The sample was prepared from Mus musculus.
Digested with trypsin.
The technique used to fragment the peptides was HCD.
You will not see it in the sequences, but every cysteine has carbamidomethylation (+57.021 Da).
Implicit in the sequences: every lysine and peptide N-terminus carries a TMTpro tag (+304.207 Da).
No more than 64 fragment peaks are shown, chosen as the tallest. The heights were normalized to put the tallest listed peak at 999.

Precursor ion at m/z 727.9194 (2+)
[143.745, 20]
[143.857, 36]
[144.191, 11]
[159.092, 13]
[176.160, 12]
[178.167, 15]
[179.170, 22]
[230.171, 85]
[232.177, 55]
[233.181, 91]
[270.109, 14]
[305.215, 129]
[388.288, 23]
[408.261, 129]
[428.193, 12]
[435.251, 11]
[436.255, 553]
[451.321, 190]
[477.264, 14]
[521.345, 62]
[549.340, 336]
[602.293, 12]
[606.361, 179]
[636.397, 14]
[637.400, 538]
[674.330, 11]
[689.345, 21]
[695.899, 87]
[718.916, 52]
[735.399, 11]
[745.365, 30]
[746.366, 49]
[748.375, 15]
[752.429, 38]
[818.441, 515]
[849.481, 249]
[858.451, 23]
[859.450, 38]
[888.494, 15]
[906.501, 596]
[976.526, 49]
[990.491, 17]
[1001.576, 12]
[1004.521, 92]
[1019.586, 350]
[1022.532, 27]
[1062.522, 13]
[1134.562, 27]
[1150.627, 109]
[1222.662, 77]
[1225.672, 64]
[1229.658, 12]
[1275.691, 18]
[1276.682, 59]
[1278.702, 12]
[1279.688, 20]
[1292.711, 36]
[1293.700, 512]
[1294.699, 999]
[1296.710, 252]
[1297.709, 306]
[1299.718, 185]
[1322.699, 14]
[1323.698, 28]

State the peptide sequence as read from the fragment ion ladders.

In neutral form, the 2+ precursor at m/z 727.9194 has a mass of 1453.824 Da.

y ions in order from the C-terminus, measured from water plus a proton (19.018):
y1 451.321: +432.303 = K(+304.21)
y2 637.400: +186.079 = W
y3 752.429: +115.029 = D
y4 849.481: +97.052 = P
y5 906.501: +57.020 = G
y6 1019.586: +113.085 = L/I
From the end of the y ladder to the whole peptide (MH+): 435.25 = M with the terminal +304.21

From a start of one proton (1.007), the b ions read from the N-terminal end:
b1 436.255: +435.248 = M with the terminal +304.21
b2 549.340: +113.085 = L/I
b3 606.361: +57.021 = G
b5 818.441: +212.080 = perhaps D + P (order unknown)
b6 1004.521: +186.080 = W
From the end of the b ladder to the whole peptide (MH+, less water): 432.30 = K(+304.21)

The match is the peptide MIGPDWK. Its calculated mass is 1453.825 Da. The masses do not tell L from I, so that choice is not read from the ladders.

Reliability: very strong
Identified fragments: W immonium 159.092; internal-GPD 270.109; intact tag 305.215; a1 408.261; b1 436.255; y1 451.321; a2 521.345; b2 549.340; b3 606.361; y2 637.400; prec-H2O^2+ 718.916; y3-NH3 735.399; y3 752.429; b5 818.441; y4 849.481; y5-H2O 888.494; y5 906.501; a6 976.526; y6-H2O 1001.576; b6 1004.521; y6 1019.586